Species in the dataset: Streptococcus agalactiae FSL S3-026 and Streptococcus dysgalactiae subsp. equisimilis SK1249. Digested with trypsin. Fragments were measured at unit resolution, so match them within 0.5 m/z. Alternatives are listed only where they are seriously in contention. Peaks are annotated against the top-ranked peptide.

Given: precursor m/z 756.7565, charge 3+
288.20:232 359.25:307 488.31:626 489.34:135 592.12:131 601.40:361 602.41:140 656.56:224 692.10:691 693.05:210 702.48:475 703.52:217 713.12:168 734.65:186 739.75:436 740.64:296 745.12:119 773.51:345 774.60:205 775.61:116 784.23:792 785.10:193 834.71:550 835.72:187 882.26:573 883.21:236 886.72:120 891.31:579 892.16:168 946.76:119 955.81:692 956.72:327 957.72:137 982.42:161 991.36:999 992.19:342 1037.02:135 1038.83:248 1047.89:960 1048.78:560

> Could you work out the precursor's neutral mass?
It is 2267.248 Da, since (m/z − 1.00728) × 3 gives that value.

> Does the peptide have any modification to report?
No, nothing to report.

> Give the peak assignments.
y2 = 288.20 | y3 = 359.25 | y4 = 488.31 | y5 = 601.40 | y6 = 702.48 | y7 = 773.51 | b13++ = 592.12 | b14++ = 656.56 | b15++ = 692.10 | b17++ = 784.23 | b18++ = 834.71 | b19++ = 891.31 | b20++ = 955.81 | b21++ = 991.36 | b22++ = 1047.89 | b20-H2O++ = 946.76 | b22-H2O++ = 1038.83 | y4 isotope = 489.34 | y5 isotope = 602.41 | y6 isotope = 703.52 | y7 isotope = 774.60

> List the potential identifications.
SFTGHLLGAAGAVEAIATIEAIR [90%]

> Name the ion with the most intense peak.
The ion b21++ accounts for m/z 991.36: the first 21 residues (SFTGHLLGAAGAVEAIATIEA), charge 2+.

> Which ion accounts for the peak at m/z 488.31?
The ion y4 gives the peak at m/z 488.31; it corresponds to the last 4 residues (EAIR), charge 1+.

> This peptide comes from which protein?
3-oxoacyl-[acyl-carrier-protein] synthase 2 (fabF, A0A7Z7P4A4, Streptococcus agalactiae), residues 333 to 355.